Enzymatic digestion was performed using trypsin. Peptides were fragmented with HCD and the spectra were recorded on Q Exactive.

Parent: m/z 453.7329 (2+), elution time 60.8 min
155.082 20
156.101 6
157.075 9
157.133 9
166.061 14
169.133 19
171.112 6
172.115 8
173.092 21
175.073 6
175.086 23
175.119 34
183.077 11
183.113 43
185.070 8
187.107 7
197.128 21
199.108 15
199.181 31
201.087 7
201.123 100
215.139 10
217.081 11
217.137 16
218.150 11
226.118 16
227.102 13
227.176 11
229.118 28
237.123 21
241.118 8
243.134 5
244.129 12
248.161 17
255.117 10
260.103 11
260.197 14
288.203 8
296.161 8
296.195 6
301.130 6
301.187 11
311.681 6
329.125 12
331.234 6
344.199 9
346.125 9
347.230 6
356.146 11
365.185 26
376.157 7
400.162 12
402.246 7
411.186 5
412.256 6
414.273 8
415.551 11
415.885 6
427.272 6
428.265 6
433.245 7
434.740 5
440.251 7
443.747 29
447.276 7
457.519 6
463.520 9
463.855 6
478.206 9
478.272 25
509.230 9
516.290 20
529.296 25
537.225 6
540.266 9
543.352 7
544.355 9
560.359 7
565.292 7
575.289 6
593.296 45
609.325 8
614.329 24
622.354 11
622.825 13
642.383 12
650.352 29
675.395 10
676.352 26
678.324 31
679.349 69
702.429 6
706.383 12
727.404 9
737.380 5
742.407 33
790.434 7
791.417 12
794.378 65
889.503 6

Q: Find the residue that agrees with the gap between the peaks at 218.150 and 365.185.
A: The gap equals 147.035 and corresponds to methionine (M) with oxidation, which has a residue mass of 147.035.

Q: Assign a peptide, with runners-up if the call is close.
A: EALDIM[Oxidation]AK
Match probability: 99%

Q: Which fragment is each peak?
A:
y2-NH3 201.123
y5 593.296
y3 365.185
y4 478.272
y5-CH4SO 529.296
a2 173.092
y6-CH4SO 642.383
y6 706.383
y3-CH4SO 301.187
b2-H2O 183.077
y2 218.150
b3-H2O 296.161
y4-CH4SO 414.273
b2 201.087
y5-H2O 575.289
b4-H2O 411.186

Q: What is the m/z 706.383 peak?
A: The peak at m/z 706.383 is the ion y6, which here means the last 6 residues (LDIMAK), charge 1+.

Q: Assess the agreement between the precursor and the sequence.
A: The calculated m/z equals 453.7337; accordingly, the error equals -1.7 ppm.

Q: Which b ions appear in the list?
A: b2.